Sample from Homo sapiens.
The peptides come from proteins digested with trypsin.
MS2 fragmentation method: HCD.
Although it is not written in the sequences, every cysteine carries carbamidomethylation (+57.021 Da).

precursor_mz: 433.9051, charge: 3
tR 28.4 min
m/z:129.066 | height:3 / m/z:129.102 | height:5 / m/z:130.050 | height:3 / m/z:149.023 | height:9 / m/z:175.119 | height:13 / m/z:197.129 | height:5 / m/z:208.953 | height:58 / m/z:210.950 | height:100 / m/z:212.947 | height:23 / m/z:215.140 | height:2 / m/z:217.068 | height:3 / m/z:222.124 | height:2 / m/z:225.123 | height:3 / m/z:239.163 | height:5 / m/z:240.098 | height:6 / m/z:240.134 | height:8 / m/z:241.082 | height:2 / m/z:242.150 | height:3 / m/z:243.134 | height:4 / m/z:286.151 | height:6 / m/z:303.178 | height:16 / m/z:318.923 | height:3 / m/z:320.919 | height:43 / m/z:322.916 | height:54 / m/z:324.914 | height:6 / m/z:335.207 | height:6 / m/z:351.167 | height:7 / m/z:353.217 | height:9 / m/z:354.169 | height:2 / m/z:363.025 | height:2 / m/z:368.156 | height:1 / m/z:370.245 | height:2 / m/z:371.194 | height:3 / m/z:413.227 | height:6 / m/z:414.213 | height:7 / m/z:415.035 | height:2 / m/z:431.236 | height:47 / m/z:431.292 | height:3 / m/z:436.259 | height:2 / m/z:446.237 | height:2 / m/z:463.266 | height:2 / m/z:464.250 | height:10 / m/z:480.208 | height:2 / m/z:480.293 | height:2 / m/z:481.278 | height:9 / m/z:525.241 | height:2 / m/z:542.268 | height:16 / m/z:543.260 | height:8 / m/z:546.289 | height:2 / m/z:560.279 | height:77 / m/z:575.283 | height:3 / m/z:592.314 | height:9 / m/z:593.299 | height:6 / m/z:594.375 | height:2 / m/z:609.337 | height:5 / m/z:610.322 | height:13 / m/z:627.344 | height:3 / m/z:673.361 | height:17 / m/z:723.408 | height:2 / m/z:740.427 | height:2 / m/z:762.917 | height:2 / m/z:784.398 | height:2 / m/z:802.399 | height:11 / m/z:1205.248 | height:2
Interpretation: QKLQELEQQR, 0.99
PTMs: none
Molecular formula: C54H94N18O19
Calculated monoisotopic mass: 1298.6943 Da
Species: Homo sapiens
Precursor neutral mass: 1298.693 Da
Order not shown by the fragments: Q1-L3
Explained peaks: y1 at 175.119, y2 at 303.178, y3 at 431.236, y4 at 560.279, y5 at 673.361, y6 at 802.399, b3 at 370.245, b5 at 627.344, b6 at 740.427, y2-NH3 at 286.151, y3-H2O at 413.227, y3-NH3 at 414.213, y4-H2O at 542.268, y6-H2O at 784.398, b2-NH3 at 240.134, b3-NH3 at 353.217, b4-H2O at 480.293, b4-NH3 at 481.278, b5-H2O at 609.337, b5-NH3 at 610.322, b6-NH3 at 723.408, internal LQE at 371.194